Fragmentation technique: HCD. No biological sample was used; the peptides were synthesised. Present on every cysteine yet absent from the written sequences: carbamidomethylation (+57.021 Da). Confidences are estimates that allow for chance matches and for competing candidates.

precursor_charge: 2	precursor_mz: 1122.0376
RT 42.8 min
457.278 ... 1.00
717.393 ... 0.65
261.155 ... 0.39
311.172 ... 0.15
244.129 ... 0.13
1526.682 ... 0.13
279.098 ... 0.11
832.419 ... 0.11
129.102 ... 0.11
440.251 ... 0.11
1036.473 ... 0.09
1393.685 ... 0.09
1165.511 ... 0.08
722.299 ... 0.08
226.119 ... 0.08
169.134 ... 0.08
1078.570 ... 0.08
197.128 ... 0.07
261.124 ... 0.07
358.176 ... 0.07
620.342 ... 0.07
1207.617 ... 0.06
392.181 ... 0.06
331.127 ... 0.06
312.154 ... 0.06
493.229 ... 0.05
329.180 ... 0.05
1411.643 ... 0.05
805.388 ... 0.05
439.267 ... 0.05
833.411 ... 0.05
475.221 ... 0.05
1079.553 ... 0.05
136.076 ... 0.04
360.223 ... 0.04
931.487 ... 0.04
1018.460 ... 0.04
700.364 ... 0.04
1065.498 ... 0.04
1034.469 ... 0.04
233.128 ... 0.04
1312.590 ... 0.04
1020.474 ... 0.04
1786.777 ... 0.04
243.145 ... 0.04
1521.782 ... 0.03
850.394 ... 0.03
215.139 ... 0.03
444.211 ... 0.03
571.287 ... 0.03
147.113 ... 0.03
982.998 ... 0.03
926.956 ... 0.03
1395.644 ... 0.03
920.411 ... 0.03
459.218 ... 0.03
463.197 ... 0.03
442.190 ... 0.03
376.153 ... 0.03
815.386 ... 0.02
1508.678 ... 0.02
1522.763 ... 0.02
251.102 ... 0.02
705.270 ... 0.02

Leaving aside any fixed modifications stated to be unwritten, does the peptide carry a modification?
No, none.

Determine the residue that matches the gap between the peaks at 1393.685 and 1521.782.
With a residue mass of 128.095, lysine (K) matches the gap of 128.097.

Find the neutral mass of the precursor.
That works out to 2242.061 Da: (m/z − 1.00728) × 2.

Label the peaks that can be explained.
147.11,y1 +K
261.16,y2 +N
360.22,y3 +V
457.28,y4 +P
620.34,y5 +Y
717.39,y6 +P
832.42,y7 +D
931.49,y8 +V
1078.57,y9 +F
1207.62,y10 +E
1393.69,y11 +W
1521.78,y12 +K
983.00,y16²⁺
279.10,b2 +YD
392.18,b3 +I
493.23,b4 +T
722.30,b6 +ND
850.39,b7 +K
1036.47,b8 +W
1165.51,b9 +E
1312.59,b10 +F
1411.64,b11 +V
1526.68,b12 +D
1786.78,b14 +PY
129.10,y1-H2O
243.15,y2-H2O
244.13,y2-NH3
439.27,y4-H2O
440.25,y4-NH3
700.36,y6-NH3
815.39,y7-NH3
475.22,b4-H2O
705.27,b6-NH3
1018.46,b8-H2O
1508.68,b12-H2O
251.10,a2
169.13,int PV-CO
197.13,int PV
215.14,int IT
233.13,int PY-CO
261.12,int PY
311.17,int PVN
312.15,int VDP
329.18,int ITN
331.13,int TND
358.18,int PYP
376.15,int DPY
444.21,int DITN
459.22,int TNDK
463.20,int WEF
571.29,int PYPVN
136.08,imm Y

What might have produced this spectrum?
YDITNDKWEFVDPYPVNK [almost certain]

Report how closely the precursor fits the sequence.
The m/z should be 1122.0364 in theory, so the error is +1.1 ppm.

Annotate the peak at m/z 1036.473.
The identity of the m/z 1036.473 peak is b8: the first 8 residues (YDITNDKW), charge 1+.

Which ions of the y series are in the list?
y1, y2, y3, y4, y5, y6, y7, y8, y9, y10, y11, y12 and y16.